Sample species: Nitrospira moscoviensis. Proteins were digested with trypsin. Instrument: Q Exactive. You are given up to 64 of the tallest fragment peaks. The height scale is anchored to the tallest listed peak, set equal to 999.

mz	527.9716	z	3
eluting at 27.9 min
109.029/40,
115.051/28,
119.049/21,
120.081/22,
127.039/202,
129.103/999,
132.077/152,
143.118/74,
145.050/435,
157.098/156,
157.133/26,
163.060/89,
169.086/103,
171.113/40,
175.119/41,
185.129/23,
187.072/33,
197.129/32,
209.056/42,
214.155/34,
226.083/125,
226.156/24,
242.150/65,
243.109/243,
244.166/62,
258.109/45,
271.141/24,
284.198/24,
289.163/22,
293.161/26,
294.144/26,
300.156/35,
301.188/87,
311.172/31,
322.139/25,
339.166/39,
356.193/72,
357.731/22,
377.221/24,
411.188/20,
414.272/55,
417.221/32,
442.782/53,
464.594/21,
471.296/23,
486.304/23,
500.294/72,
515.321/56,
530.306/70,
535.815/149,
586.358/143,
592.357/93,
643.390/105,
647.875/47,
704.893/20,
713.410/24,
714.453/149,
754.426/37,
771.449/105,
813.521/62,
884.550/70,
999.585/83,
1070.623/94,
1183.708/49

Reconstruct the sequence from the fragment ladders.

Precursor (3+) at m/z 527.9716: neutral mass 1580.893 Da.

y series, read from the C-terminus, beginning at water plus a proton (19.018):
y2 244.166: +225.148 = a gap that fits K + P (order open)
y3 301.188: +57.022 = G
y4 414.272: +113.084 = L/I
y5 515.321: +101.049 = T
y6 586.358: +71.037 = A
y7 714.453: +128.095 = K
y8 813.521: +99.068 = V
y9 884.550: +71.029 = A
y10 999.585: +115.035 = D
y11 1070.623: +71.038 = A
y12 1183.708: +113.085 = L/I
Difference between MH+ and the last y ion: 398.19 = residues left unassigned

b series, read from the N-terminus, starting from a proton (1.007):
b(n) 157.098: +156.091 = a gap that fits R, or G + V (order open)
b(n) 271.141: +114.043 = N

Joining the ladders at b 271.141 and y 1183.708: 128.06 = Q

These steps get as far as <156.091>NQLADAVKATLG<225.148>, leaving the gaps open. I and L are not distinguished.

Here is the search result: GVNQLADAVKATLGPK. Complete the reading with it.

Gap 156.091 -> GV (156.090)
Gap 225.148 -> PK (225.148)
Peptide mass: 1580.889 Da (calculated).

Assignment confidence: 99%
Ions assigned: 129.103 a2 | 143.118 int(AV-CO) | 157.098 b2 | 157.133 int(LA-CO) | 171.113 int(AV) | 185.129 int(LA) | 187.072 int(AD) | 214.155 int(QL-CO) | 226.156 y2-H2O | 242.150 int(QL) | 243.109 int(NQ) | 244.166 y2 | 258.109 int(ADA) | 271.141 b3 | 300.156 int(LAD) | 301.188 y3 | 356.193 int(NQL) | 357.731 y7++ | 414.272 y4 | 442.782 y9++ | 500.294 y10++ | 515.321 y5 | 535.815 y11++ | 586.358 y6 | 592.357 y12++ | 647.875 y13-NH3++ | 704.893 y14-NH3++ | 713.410 y14++ | 714.453 y7 | 754.426 y15-NH3++ | 813.521 y8 | 884.550 y9 | 999.585 y10 | 1070.623 y11 | 1183.708 y12